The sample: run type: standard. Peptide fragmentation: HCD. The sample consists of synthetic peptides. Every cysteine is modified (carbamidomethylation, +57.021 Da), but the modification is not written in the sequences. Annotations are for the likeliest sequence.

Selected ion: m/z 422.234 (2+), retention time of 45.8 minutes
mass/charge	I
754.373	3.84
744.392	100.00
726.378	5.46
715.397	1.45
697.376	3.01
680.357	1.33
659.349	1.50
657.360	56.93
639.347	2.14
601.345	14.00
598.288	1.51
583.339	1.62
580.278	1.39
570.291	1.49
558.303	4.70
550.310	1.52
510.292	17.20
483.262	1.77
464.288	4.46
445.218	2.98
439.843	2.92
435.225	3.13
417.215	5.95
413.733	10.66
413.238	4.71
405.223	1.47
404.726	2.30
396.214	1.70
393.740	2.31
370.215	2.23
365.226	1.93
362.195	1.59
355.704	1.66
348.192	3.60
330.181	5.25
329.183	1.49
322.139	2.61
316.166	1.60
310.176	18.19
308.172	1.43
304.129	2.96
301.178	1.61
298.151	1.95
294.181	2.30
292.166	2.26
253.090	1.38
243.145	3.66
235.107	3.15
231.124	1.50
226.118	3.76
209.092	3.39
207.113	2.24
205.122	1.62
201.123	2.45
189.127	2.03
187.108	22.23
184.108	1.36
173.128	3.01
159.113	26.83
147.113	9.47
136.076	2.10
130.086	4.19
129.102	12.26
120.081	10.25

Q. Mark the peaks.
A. y1 147.113, y2 310.176, y4 510.292, y5 657.360, y5 2+ 329.183, y6 744.392, b2 187.108, y1-H2O 129.102, y1-NH3 130.086, y2-H2O 292.166, y5-H2O 639.347, y6-H2O 726.378, b3-H2O 316.166, a2 159.113, internal-SL-CO 173.128, internal-SL 201.123, internal-SF-CO 207.113, internal-SF 235.107, internal-SFS-H2O 304.129, internal-SFS 322.139, internal-FSL-H2O 330.181, internal-FSL 348.192, internal-SFSL 435.225, immonium F 120.081, immonium Y 136.076

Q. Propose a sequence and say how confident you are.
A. VSFSLYK [99%]